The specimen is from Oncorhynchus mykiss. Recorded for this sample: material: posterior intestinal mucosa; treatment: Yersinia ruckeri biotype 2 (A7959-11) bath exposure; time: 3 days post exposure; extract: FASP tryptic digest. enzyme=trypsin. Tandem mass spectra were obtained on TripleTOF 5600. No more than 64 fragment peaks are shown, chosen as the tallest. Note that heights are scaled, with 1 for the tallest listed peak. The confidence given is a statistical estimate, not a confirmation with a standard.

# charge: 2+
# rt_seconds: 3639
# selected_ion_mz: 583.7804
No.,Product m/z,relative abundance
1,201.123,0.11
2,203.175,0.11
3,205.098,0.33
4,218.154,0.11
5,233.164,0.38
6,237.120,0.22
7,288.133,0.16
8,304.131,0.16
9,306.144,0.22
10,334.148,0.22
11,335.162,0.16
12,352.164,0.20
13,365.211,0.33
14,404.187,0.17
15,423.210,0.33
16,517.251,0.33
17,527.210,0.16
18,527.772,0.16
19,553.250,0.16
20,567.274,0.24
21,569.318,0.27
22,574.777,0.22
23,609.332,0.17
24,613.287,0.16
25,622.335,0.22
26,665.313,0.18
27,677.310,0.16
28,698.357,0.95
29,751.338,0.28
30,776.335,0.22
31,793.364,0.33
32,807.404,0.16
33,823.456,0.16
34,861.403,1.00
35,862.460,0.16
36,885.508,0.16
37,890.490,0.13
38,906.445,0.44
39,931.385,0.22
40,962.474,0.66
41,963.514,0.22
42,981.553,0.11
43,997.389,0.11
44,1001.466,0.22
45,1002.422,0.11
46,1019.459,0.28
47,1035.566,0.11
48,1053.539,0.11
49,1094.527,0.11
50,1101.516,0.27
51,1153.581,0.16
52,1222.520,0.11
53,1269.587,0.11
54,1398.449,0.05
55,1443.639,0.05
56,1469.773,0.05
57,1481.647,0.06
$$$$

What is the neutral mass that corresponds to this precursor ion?
Taking the proton mass 1.00728 off the m/z and then multiplying by 2 gives 1165.546 Da.

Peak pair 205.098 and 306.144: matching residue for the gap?
Here the gap is 101.046, a match for threonine (T) with its residue mass of 101.048.

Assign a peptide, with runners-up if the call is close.
1. FGTYEGFFAK (prob. 0.99)

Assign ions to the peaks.
y2-NH3 201.123; b2 205.098; y2 218.154; b3-H2O 288.133; b3 306.144; y3 365.211; y5 569.318; precursor-H2O++ 574.777; y6 698.357; y7 861.403; b8-H2O 931.385; y8 962.474; y9-H2O 1001.466; b9-H2O 1002.422

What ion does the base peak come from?
The peak at m/z 861.403 is the ion y7, which here means the last 7 residues (YEGFFAK), charge 1+.

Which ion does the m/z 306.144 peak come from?
The peak at m/z 306.144 belongs to b3, i.e. the first 3 residues (FGT), charge 1+.

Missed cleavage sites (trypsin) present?
There are none.

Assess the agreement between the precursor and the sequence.
The calculated m/z is 583.7795, so the error is +1.6 ppm.